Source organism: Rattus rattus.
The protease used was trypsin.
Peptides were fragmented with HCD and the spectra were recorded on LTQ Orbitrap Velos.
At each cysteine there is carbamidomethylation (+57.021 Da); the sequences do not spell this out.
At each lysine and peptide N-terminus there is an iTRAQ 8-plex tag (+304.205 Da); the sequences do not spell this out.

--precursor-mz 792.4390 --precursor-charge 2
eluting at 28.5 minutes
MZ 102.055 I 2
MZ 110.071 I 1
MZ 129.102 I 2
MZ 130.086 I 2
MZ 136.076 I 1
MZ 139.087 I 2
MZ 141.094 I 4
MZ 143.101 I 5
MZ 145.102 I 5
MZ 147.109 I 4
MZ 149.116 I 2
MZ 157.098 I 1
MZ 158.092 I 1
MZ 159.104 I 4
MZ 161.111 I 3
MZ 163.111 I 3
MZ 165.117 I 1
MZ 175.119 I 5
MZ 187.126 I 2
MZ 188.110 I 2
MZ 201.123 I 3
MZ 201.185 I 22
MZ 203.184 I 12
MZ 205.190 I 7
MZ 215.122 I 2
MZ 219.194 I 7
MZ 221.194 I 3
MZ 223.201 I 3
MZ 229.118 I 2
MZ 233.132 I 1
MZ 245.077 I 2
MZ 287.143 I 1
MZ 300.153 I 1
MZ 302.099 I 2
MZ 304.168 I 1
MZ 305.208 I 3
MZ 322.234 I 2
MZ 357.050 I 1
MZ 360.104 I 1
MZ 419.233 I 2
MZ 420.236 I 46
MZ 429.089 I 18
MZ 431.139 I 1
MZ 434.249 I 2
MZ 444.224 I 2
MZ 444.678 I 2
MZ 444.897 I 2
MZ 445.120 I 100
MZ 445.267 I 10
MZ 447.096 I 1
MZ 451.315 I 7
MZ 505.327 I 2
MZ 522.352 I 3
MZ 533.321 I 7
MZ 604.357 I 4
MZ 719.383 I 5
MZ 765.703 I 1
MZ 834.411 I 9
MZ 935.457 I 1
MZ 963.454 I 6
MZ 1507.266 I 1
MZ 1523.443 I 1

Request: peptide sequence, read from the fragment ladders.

Neutral precursor mass: 1582.863 Da, from m/z 792.4390 at charge 2+.

Stepping through the b ions from the N-terminus, beginning from a proton (1.007):
b1 420.236: +419.229 = D with the terminal +304.21
b2 533.321: +113.085 = L/I
b3 604.357: +71.036 = A
b4 719.383: +115.026 = D
b5 834.411: +115.028 = D
b6 963.454: +129.043 = E
MH+ less water exceeds the last b ion by 602.41, corresponding to a gap that this step does not resolve

From these steps alone: DLADDE[602.41 Da]. Read L as L or I.

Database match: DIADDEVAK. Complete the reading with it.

602.41 Da is VAK(+304.21), whose residues add up to 602.406.
Its calculated mass is 1582.866 Da, and the precursor gives 1582.863.

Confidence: high
Peaks accounted for: 102.055 = Imm-E; 300.153 = int(IAD); 302.099 = int(ADD); 305.208 = cleaved tag; 360.104 = int(DDE); 420.236 = b1; 431.139 = int(ADDE); 451.315 = y1; 505.327 = a2; 522.352 = y2; 533.321 = b2; 604.357 = b3; 719.383 = b4; 834.411 = b5; 935.457 = a6; 963.454 = b6